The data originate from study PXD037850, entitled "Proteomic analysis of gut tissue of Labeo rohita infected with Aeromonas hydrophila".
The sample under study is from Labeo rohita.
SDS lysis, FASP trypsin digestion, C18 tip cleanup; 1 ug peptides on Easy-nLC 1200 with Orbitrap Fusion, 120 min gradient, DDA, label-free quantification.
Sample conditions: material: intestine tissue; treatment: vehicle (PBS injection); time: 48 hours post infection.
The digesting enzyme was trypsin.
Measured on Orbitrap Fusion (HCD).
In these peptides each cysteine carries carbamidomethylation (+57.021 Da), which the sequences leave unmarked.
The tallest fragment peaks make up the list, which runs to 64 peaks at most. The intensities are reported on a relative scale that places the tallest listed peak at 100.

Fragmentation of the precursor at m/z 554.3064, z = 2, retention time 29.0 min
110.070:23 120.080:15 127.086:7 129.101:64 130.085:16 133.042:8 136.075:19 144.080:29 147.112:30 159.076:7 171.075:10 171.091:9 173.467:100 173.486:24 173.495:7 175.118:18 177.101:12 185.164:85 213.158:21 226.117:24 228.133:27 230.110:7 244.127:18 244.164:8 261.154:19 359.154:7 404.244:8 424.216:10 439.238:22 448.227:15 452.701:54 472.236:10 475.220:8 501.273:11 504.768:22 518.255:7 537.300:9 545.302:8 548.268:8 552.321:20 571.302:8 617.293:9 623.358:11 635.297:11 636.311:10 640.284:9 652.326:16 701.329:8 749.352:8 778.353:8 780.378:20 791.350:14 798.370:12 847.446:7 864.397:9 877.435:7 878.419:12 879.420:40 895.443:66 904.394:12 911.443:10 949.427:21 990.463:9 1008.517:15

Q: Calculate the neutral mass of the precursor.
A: A neutral mass of 1106.598 Da follows from (m/z − 1.00728) × 2.

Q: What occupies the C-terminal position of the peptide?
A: Lysine, i.e. K.

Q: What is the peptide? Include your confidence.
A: VIDKDLYNK, probability 99%

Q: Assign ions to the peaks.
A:
* 129.101 = y1-H2O
* 130.085 = y1-NH3
* 136.075 = immonium Y
* 147.112 = y1
* 185.164 = a2
* 213.158 = b2
* 244.127 = y2-NH3
* 261.154 = y2
* 359.154 = DKD internal
* 424.216 = y3
* 448.227 = y7^2+
* 472.236 = IDKD internal
* 504.768 = y8^2+
* 537.300 = y4
* 545.302 = precursor-H2O^2+
* 571.302 = b5
* 635.297 = y5-NH3
* 652.326 = y5
* 847.446 = b7
* 877.435 = y7-H2O
* 878.419 = y7-NH3
* 895.443 = y7
Probable co-eluting peptide: RGPQLACTGSDDGTVK, charge 3, m/z 554.60; its peaks: y4 404.244, b4 439.238, b5 552.321, b6 623.358, y8 778.353